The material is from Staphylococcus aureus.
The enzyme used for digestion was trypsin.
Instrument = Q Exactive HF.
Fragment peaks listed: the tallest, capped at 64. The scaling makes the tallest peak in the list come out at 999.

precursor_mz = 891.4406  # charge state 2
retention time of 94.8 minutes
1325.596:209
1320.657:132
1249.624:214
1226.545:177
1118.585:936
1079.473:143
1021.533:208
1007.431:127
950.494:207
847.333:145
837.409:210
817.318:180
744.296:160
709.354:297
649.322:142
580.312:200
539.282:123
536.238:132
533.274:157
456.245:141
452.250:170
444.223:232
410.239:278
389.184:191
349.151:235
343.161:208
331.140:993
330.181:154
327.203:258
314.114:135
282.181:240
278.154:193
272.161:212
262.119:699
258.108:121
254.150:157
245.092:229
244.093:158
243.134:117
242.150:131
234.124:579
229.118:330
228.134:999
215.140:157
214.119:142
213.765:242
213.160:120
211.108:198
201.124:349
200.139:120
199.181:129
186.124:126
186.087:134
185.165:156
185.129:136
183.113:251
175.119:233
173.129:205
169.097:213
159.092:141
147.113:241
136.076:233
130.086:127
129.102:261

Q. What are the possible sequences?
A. NFSLAMPALQEQGFTK (probable, 90%)

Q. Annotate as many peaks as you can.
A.
y_1-H2O 129.102
y_1-NH3 130.086
y_1 147.113
a_2 234.124
b_2-NH3 245.092
internal SLA-H2O 254.150
b_2 262.119
internal SLA 272.161
internal PAL 282.181
b_3-H2O 331.140
b_3 349.151
internal PALQ 410.239
b_4-H2O 444.223
y_4 452.250
b_5 533.274
internal PALQE 539.282
y_5 580.312
y_6 709.354
y_7 837.409
y_8 950.494
y_9 1021.533
y_10 1118.585
y_11 1249.624
y_12 1320.657